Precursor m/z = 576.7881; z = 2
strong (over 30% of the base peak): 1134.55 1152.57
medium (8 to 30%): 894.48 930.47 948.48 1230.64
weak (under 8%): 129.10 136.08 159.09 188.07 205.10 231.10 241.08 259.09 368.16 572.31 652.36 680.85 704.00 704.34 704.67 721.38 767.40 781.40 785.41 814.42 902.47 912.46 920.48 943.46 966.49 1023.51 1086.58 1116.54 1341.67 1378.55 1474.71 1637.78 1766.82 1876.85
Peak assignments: y1+ +W 205.10; y2+ +Y 368.16; y4+ +RK 652.36; y5+ +E 781.40; y6+ +L 894.48; b2+ +EE 259.09; b6+ 785.41; b7+ +Y 948.48; b2-H2O+ 241.08; b6-H2O+ 767.40; b7-H2O+ 930.47; a2+ 231.10; a7+ 920.48; precursor+ 1152.57; immonium Y 136.08; immonium W 159.09
Putative peptide: EELERKYW - 99%
PTMs: none; Precursor error: +0.5 ppm; Share of listed intensity explained: 58%; From protein: Lysine-specific demethylase 4A (KDM4A, O75164); Residues the ladder does not order: R5-K6

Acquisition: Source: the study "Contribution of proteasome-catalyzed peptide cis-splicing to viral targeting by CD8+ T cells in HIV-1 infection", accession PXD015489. Species of origin: Homo sapiens. The sample: strain: C8166; material: T cell line cells; treatment: HIV-1 IIIB infection; extract: HLA class I-bound peptides (W6/32 immunoprecipitation). The peptides under study were measured in the absence of a protease digestion step. Instrument for these spectra: Orbitrap Fusion Lumos.